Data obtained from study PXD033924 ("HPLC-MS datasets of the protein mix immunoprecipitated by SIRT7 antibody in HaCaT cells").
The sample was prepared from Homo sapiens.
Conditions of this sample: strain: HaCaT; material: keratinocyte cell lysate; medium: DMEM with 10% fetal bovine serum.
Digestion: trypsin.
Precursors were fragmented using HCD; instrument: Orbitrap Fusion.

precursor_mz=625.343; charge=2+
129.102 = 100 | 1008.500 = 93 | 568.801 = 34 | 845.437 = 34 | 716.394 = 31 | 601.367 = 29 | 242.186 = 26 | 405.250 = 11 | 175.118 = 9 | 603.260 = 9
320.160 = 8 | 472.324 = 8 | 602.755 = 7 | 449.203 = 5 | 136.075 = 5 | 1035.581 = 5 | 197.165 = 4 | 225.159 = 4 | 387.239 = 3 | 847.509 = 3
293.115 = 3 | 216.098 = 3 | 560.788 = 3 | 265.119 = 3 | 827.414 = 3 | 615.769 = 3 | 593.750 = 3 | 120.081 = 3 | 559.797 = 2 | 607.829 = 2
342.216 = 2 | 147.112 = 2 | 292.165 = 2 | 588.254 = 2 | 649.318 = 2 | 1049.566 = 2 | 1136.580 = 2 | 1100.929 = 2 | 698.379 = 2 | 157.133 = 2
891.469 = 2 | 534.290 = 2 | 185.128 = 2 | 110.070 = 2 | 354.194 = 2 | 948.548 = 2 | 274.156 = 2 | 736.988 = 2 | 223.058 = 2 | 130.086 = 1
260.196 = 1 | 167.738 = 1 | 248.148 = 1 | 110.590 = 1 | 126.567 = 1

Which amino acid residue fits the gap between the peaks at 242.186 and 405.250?
Taking the difference yields 163.064, in agreement with tyrosine (Y), residue mass 163.063.

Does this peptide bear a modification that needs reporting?
Yes. To be listed: deamidation on N5.

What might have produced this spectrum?
  LKYEN[+0.9840]ELALR (99%)

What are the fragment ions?
175.118 (y1); 472.324 (y4); 601.367 (y5); 716.394 (y6); 845.437 (y7); 1008.500 (y8); 568.801 (y9++); 242.186 (b2); 405.250 (b3); 534.290 (b4); 649.318 (b5); 342.216 (y3-NH3); 698.379 (y6-H2O); 559.797 (y9-H2O++); 225.159 (b2-NH3); 387.239 (b3-H2O); 157.133 (internal-LA-CO); 185.128 (internal-LA); 265.119 (internal-YE-CO); 292.165 (internal-KY); 293.115 (internal-YE); 136.075 (imm(Y))

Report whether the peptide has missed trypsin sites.
1 found, after K2.

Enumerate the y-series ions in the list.
y1, y4, y5, y6, y7, y8 and y9.

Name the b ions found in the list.
b2, b3, b4 and b5.

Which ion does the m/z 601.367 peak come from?
m/z 601.367 corresponds to y5, i.e. the last 5 residues (ELALR), charge 1+.